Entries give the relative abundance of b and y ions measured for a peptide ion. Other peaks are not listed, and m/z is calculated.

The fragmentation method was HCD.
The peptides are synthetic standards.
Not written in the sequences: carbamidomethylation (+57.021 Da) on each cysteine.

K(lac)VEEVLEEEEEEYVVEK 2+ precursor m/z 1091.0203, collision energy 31
147.113=37 "y1"
276.155=33 "y2"
300.192=100 "b2"
375.224=44 "y3"
429.234=62 "b3"
474.292=25 "y4"
558.277=84 "b4"
579.282=3 "b9^2"
637.356=29 "y5"
657.345=31 "b5"
708.325=4 "b11^2"
766.398=16 "y6"
770.429=10 "b6"
895.441=23 "y7"
903.912=3 "b14^2"
953.446=5 "b15^2"
1024.483=16 "y8"
1028.515=2 "b8"
1153.526=22 "y9"
1282.568=34 "y10"
1286.600=5 "b10"
1411.611=35 "y11"
1524.695=64 "y12"
1623.764=8 "y13"
1752.806=6 "y14"
1881.849=5 "y15"

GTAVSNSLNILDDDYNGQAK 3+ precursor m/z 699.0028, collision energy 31
147.113=58 "y1"
159.076=25 "b2"
218.150=33 "y2"
230.114=56 "b3"
329.182=81 "b4"
340.672=4 "y6^2"
403.230=40 "y4"
455.699=7 "y8^2"
517.273=29 "y5"
530.257=16 "b6"
617.289=30 "b7"
626.296=29 "y11^2"
680.336=32 "y6"
783.376=19 "y14^2"
795.363=57 "y7"
844.416=20 "b9"
883.913=7 "y16^2"
910.390=25 "y8"
957.500=14 "b10"
1025.417=100 "y9"
1138.501=35 "y10"
1185.611=10 "b12"
1251.585=2 "y11"
1365.628=4 "y12"
1565.744=4 "y14"

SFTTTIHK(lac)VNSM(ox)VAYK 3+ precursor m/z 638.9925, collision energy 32
147.113=48 "y1"
235.108=100 "b2"
310.176=22 "y2"
336.155=3 "b3"
381.213=27 "y3"
480.282=5 "y4"
494.759=2 "b8^2"
544.293=6 "b9^2"
601.314=8 "b10^2"
627.317=5 "y5"
632.821=19 "y10^2"
689.363=5 "y11^2"
714.349=4 "y6"
739.887=14 "y12^2"
788.394=6 "b7"
790.411=14 "y13^2"
828.392=33 "y7"
840.935=46 "y14^2"
927.460=14 "y8"
988.510=1 "b8"
1087.578=1 "b9"
1127.577=12 "y9"
1201.621=2 "b10"
1264.635=8 "y10"

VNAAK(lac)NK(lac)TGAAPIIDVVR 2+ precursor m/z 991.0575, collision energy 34
175.119=23 "y1"
214.119=24 "b2"
274.187=6 "y2"
285.156=39 "b3"
356.193=11 "b4"
373.256=32 "y3"
488.283=16 "y4"
556.309=11 "b5"
601.367=10 "y5"
670.352=9 "b6"
714.451=1 "y6"
811.504=71 "y7"
870.468=7 "b7"
882.541=37 "y8"
953.578=18 "y9"
1010.599=83 "y10"
1099.574=2 "b10"
1111.647=100 "y11"
1311.763=36 "y12"
1425.806=57 "y13"
1625.922=13 "y14"
1696.959=4 "y15"
1767.996=1 "y16"

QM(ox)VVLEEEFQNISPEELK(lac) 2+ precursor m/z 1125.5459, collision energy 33
276.101=42 "b2"
375.170=31 "b3"
461.261=9 "y3"
474.238=16 "b4"
687.356=100 "y5"
774.388=56 "y6"
1001.515=8 "y8"
1129.573=7 "y9"
1276.642=11 "y10"
1663.770=16 "y13"
1776.854=11 "y14"

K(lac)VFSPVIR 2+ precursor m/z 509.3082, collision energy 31
175.119=24 "y1"
242.666=1 "y4^2"
288.203=4 "y2"
300.192=12 "b2"
316.176=4 "b5^2"
387.271=1 "y3"
447.260=6 "b3"
484.324=14 "y4"
534.292=1 "b4"
571.356=19 "y5"
718.425=100 "y6"
730.413=2 "b6"
817.493=17 "y7"